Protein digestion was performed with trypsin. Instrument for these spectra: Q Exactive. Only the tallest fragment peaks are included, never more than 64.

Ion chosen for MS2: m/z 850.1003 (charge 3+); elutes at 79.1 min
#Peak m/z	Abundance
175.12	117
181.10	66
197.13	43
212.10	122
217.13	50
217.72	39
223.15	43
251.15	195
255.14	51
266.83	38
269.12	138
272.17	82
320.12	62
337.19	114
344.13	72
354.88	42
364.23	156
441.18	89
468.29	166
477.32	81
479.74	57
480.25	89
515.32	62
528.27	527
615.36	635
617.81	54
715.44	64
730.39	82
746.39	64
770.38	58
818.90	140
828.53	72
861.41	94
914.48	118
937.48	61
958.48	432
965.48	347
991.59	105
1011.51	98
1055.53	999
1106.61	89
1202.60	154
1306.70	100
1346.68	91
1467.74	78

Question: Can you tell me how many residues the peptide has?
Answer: 23 residues.

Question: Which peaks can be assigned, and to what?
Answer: 175.12 y(1), 272.17 y(2), 468.29 y(4), 615.36 y(5), 730.39 y(6), 861.41 y(7), 958.48 y(8), 479.74 y(8)^2, 1055.53 y(9), 528.27 y(9)^2, 1202.60 y(10), 251.15 b(2), 364.23 b(3), 477.32 b(4), 965.48 b(9), 1346.68 b(13), 255.14 y(2)-NH3, 223.15 a(2), 197.13 internal PV, 212.10 internal NP, 269.12 internal PNG, 344.13 internal PMD

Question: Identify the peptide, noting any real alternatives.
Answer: LHLLGMDANPNGLFPPMDFPVPR
Confidence: 99%

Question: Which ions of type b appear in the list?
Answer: b2, b3, b4, b9 and b13.